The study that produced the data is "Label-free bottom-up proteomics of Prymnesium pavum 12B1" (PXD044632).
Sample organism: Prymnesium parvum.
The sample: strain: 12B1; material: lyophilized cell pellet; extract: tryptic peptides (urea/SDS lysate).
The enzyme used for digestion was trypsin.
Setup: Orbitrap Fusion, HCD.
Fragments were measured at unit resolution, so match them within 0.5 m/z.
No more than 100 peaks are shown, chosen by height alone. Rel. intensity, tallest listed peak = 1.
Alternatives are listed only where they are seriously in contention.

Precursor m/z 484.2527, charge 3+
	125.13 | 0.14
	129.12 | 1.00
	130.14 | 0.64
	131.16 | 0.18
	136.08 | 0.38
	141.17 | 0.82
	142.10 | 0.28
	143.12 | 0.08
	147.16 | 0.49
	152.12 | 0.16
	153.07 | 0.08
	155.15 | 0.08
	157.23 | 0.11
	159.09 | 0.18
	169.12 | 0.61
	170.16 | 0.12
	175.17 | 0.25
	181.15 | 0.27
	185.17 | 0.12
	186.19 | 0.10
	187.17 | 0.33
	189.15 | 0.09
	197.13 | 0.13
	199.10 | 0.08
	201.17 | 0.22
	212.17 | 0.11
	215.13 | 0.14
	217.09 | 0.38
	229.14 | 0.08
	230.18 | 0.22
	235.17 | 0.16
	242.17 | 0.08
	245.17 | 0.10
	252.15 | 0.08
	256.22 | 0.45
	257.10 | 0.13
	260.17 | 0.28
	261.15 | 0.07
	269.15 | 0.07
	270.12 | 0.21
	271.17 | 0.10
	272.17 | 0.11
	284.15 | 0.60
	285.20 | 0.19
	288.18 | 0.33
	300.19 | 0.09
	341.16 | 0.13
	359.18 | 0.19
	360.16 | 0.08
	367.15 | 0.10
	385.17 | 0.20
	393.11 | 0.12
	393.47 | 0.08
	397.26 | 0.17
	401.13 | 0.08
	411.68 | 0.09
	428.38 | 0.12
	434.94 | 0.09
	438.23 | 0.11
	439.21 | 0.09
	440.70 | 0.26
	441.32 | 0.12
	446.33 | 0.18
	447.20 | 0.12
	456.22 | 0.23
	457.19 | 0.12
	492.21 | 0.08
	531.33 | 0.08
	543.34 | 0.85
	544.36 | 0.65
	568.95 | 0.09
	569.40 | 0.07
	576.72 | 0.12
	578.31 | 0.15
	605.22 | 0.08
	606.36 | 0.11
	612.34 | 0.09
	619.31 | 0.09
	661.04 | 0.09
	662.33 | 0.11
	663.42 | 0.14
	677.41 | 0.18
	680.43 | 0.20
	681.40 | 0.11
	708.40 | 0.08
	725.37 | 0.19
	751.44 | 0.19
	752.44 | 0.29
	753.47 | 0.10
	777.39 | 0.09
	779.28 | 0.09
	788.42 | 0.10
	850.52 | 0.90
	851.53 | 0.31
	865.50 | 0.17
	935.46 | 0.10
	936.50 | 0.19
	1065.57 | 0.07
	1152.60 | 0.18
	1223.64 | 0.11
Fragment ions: 147.16 -> y1; 260.17 -> y2; 446.33 -> y3; 543.34 -> y4; 680.43 -> y5; 751.44 -> y6; 935.46 -> y8; 576.72 -> y10(2+); 229.14 -> b2; 300.19 -> b3; 129.12 -> y1-18; 242.17 -> y2-18; 663.42 -> y5-17; 569.40 -> b6-18; 201.17 -> a2; 272.17 -> a3 or y4(2+); 159.09 -> immonium W; 681.40 -> y5 iso1
Interpretation: MPASEAIAHPWIK (99%)
Formula: C67H103N17O17S
Monoisotopic mass: 1449.7439 Da
Precursor error: -5.2 ppm
Bond coverage: 9 of 12
Source protein: Non-specific serine/threonine protein kinase (AB1Y20_001967, A0AB34J833)
Organism: Prymnesium parvum
Observed mass: 1449.736 Da